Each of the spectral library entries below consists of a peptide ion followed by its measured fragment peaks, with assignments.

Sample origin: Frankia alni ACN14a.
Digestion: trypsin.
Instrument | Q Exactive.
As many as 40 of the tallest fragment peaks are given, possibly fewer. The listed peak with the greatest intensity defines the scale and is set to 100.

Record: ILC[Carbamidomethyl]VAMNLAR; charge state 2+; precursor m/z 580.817
m/z 86.097 i 100 annotation Imm-L/I
m/z 110.072 i 5
m/z 120.081 i 11
m/z 129.102 i 9
m/z 131.118 i 6
m/z 133.043 i 33 annotation Imm-C(cam)
m/z 157.134 i 17 annotation int(LA-CO)
m/z 169.133 i 6
m/z 171.150 i 22
m/z 175.119 i 25 annotation y(1)+
m/z 183.150 i 9
m/z 185.129 i 7 annotation int(LA)
m/z 199.145 i 26
m/z 199.180 i 57 annotation a(2)+
m/z 201.124 i 6
m/z 227.176 i 22 annotation b(2)+
m/z 232.112 i 30 annotation int(C[Carbamidomethyl]V-CO)
m/z 245.077 i 6
m/z 246.157 i 7 annotation y(2)+
m/z 260.107 i 11 annotation int(C[Carbamidomethyl]V)
m/z 274.122 i 9 annotation int(LC[Carbamidomethyl])
m/z 296.196 i 12
m/z 298.212 i 8
m/z 331.143 i 7 annotation int(C[Carbamidomethyl]VA)
m/z 387.206 i 16 annotation b(3)+
m/z 404.226 i 6
m/z 473.284 i 7 annotation y(4)+
m/z 517.309 i 6
m/z 604.324 i 19 annotation y(5)+
m/z 675.361 i 65 annotation y(6)+
m/z 679.429 i 6
m/z 707.419 i 11
m/z 761.432 i 7
m/z 764.406 i 22
m/z 774.429 i 40 annotation y(7)+
m/z 863.473 i 13
m/z 927.561 i 7
m/z 934.461 i 63 annotation y(8)+
m/z 962.544 i 10
m/z 1047.545 i 7 annotation y(9)+
Probability: 99%

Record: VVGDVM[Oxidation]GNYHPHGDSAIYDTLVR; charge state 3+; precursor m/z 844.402
m/z 175.119 i 27 annotation y(1)+
m/z 199.144 i 45 annotation b(2)+
m/z 215.139 i 44 annotation int(TL)
m/z 235.119 i 12 annotation int(HP)
m/z 272.124 i 27 annotation int(VGD)
m/z 276.166 i 13
m/z 343.197 i 12 annotation a(4)+
m/z 371.193 i 28 annotation b(4)+
m/z 488.319 i 46 annotation y(4)+
m/z 616.379 i 14
m/z 621.267 i 16
m/z 673.842 i 13 annotation y(12)++
m/z 678.832 i 15
m/z 722.364 i 21 annotation y(13)++
m/z 757.348 i 11
m/z 763.346 i 25
m/z 766.412 i 22 annotation y(6)+
m/z 781.888 i 12 annotation y(14)-H2O++
m/z 842.373 i 17
m/z 873.343 i 22
m/z 890.344 i 19
m/z 898.914 i 14
m/z 957.960 i 48 annotation y(17)++
m/z 980.946 i 12
m/z 999.479 i 27 annotation y(18)-CH4SO++
m/z 1031.478 i 38 annotation y(18)++
m/z 1037.567 i 27 annotation y(9)+
m/z 1049.006 i 15 annotation y(19)-CH4SO++
m/z 1052.486 i 17
m/z 1081.005 i 15 annotation y(19)++
m/z 1095.992 i 22
m/z 1135.042 i 59 annotation y(21)-CH4SO++
m/z 1136.515 i 19
m/z 1144.526 i 23
m/z 1160.457 i 16
m/z 1167.042 i 54 annotation y(21)++
m/z 1209.612 i 34 annotation y(11)+
m/z 1231.504 i 13
m/z 1346.671 i 11 annotation y(12)+
m/z 1443.722 i 100 annotation y(13)+
Probability: 99%

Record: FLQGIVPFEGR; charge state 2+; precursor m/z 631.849
m/z 101.072 i 37 annotation Imm-Q
m/z 110.072 i 6
m/z 120.081 i 60 annotation Imm-F
m/z 129.102 i 4
m/z 136.076 i 6
m/z 168.077 i 6
m/z 169.098 i 5
m/z 169.134 i 5 annotation int(VP-CO)
m/z 173.128 i 5
m/z 175.119 i 16 annotation y(1)+
m/z 186.088 i 12 annotation int(QG)
m/z 197.129 i 6 annotation int(VP)
m/z 200.103 i 7
m/z 201.124 i 5
m/z 232.141 i 23 annotation y(2)+
m/z 233.165 i 63 annotation a(2)+
m/z 242.150 i 10 annotation int(LQ)
m/z 261.160 i 21 annotation b(2)+
m/z 271.176 i 5
m/z 272.172 i 9
m/z 282.145 i 6
m/z 299.172 i 22 annotation int(LQG)
m/z 303.155 i 13 annotation y(5)++
m/z 318.182 i 4
m/z 327.167 i 6
m/z 353.220 i 6
m/z 380.231 i 5
m/z 389.219 i 7 annotation b(3)+
m/z 446.241 i 11 annotation b(4)+
m/z 492.768 i 25 annotation y(9)-H2O++
m/z 531.330 i 4
m/z 588.279 i 9 annotation y(5)-NH3+
m/z 605.305 i 100 annotation y(5)+
m/z 704.373 i 55 annotation y(6)+
m/z 817.458 i 17 annotation y(7)+
m/z 837.437 i 5
m/z 874.479 i 76 annotation y(8)+
m/z 984.524 i 5 annotation y(9)-H2O+
m/z 985.512 i 17 annotation y(9)-NH3+
m/z 1002.537 i 29 annotation y(9)+
Probability: 99%

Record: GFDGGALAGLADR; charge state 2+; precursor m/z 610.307
m/z 86.097 i 36 annotation Imm-L/I
m/z 120.081 i 73 annotation Imm-F
m/z 157.134 i 13 annotation int(AL-CO)
m/z 175.119 i 48 annotation y(1)+
m/z 177.102 i 100 annotation a(2)+
m/z 185.128 i 12 annotation int(AL)
m/z 185.165 i 40
m/z 205.097 i 37 annotation b(2)+
m/z 213.160 i 36
m/z 227.103 i 8
m/z 230.077 i 14 annotation int(DGG)
m/z 263.103 i 8 annotation int(FD)
m/z 301.114 i 12 annotation int(DGGA)
m/z 303.178 i 7
m/z 320.124 i 14 annotation b(3)+
m/z 332.124 i 10
m/z 355.069 i 15
m/z 361.184 i 13 annotation y(3)+
m/z 403.161 i 11
m/z 429.719 i 16
m/z 430.221 i 28
m/z 495.274 i 11
m/z 503.754 i 11
m/z 531.289 i 62 annotation y(5)+
m/z 602.326 i 73 annotation y(6)+
m/z 629.288 i 7
m/z 632.338 i 8
m/z 633.339 i 10
m/z 715.410 i 59 annotation y(7)+
m/z 742.374 i 7
m/z 761.383 i 7
m/z 762.384 i 10
m/z 772.383 i 6
m/z 786.447 i 17 annotation y(8)+
m/z 843.468 i 22 annotation y(9)+
m/z 858.433 i 21
m/z 859.435 i 42 annotation b(10)+
m/z 900.490 i 48 annotation y(10)+
m/z 1006.503 i 22
m/z 1015.517 i 42 annotation y(11)+
Probability: 99%